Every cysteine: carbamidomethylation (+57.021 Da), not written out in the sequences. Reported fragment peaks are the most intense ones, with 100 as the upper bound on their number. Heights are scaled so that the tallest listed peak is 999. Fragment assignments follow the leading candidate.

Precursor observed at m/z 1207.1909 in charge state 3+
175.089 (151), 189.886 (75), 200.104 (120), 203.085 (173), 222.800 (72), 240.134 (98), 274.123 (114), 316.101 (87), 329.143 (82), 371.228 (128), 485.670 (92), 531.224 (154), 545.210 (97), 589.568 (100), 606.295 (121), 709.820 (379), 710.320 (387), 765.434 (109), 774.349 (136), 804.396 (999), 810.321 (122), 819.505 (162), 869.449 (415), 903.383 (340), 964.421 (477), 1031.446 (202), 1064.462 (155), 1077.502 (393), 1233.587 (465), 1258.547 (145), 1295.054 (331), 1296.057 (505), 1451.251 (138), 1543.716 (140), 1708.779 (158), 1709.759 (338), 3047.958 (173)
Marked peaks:
175.09: a2
200.10: int(AQ)
203.09: b2
274.12: b3
329.14: int(AQE)
371.23: y3-18
531.22: b5
606.30: y5
774.35: b7
804.40: y7
903.38: b8
964.42: y8
1031.45: b9
1077.50: y9
1233.59: y11
1295.05: y24(2+)
1708.78: y15
Putative IDs: {"AMAQEKDEQPEAGGCTHASEQMGVLCPTGCELK": 0.90}
Modifications: only the fixed ones
Formula: C145H235N43O55S5
Theoretical neutral mass: 3618.5517 Da
Error: -0.2 ppm
Bond coverage: 12 of 32
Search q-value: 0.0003
Protein: Fibrinogen beta chain (LOC106578170, A0A1S3NAJ7)
Position in protein: 77-109
Neutral mass: 3618.551 Da
Order not fixed by the main ion series: A1-M2, Q4-E5, K6-D7, P10-A18, S19-M22, G23-V24, P27-T28, G29-K33

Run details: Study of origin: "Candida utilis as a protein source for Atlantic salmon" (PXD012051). Organism of origin: Salmo salar. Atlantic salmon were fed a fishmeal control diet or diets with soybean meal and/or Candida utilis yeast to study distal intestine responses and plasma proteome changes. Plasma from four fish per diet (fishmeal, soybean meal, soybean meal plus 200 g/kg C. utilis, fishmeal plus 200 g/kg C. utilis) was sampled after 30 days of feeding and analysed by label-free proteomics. Recorded for this sample: material: blood plasma. The peptides come from proteins digested with trypsin. Data were collected on Q Exactive.